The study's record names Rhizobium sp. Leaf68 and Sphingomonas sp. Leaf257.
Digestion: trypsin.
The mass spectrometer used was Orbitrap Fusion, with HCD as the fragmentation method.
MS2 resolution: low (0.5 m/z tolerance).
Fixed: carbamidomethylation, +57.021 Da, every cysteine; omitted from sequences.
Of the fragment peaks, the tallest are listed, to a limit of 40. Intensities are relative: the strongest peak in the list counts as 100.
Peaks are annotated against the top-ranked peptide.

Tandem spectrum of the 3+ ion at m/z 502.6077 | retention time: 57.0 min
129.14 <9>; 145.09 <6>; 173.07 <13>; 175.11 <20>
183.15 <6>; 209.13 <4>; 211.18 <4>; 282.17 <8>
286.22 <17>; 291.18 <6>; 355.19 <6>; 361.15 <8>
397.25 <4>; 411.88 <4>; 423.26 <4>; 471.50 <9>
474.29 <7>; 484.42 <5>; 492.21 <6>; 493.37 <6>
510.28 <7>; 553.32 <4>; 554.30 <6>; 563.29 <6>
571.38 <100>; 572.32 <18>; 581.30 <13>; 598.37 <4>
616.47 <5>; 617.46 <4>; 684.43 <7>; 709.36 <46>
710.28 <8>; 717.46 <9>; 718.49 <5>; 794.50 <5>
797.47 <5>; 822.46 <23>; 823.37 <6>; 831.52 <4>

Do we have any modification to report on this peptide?
Modifications to report: none.

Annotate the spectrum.
175.11 y1, 361.15 y3, 474.29 y4, 571.38 y5, 286.22 y5 2+, 684.43 y6, 797.47 y7, 209.13 b2, 423.26 b4, 510.28 b5, 581.30 b6, 709.36 b7, 355.19 b7 2+, 822.46 b8, 411.88 b8 2+, 554.30 y5-NH3, 492.21 b5-H2O, 563.29 b6-H2O, 572.32 y5 iso1, 710.28 b7 iso1, 823.37 b8 iso1

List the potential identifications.
- HAVDSAQLIPLADR (prob. 99%)